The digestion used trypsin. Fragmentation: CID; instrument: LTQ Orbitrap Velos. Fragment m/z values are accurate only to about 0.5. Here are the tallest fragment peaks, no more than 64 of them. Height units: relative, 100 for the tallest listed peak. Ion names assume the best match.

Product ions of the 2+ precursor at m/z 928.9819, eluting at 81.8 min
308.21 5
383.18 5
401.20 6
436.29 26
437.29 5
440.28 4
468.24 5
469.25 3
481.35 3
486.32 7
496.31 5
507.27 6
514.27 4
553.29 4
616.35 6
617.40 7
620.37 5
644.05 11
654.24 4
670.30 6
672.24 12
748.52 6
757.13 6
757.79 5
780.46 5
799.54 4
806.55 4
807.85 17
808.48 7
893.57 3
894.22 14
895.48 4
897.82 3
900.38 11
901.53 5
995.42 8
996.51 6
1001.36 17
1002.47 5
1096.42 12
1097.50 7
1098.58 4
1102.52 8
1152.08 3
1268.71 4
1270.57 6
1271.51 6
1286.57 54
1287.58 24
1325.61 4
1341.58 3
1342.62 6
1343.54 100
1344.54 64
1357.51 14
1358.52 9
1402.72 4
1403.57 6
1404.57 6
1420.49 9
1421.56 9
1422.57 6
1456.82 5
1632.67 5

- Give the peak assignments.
  y(4) 440.28; y(6) 670.30; y(8) 900.38; y(9) 1001.36; y(10) 1102.52; y(12) 1286.57; y(12)++ 644.05; y(13) 1343.54; y(13)++ 672.24; y(14) 1456.82; y(16)++ 807.85; b(4) 401.20; b(5) 514.27; y(12)-H2O 1268.71; y(13)-H2O 1325.61; b(4)-H2O 383.18; b(5)-H2O 496.31; b(6)-H2O 553.29; b(13)-H2O 1270.57; a(5) 486.32; y(8) isotope 901.53; y(9) isotope 1002.47; b(13)-H2O isotope 1271.51; y(12) isotope 1287.58; y(13) isotope 1344.54

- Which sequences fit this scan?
  EITGIGPSTTTETETIAK[+8.0142] (confident, 99%)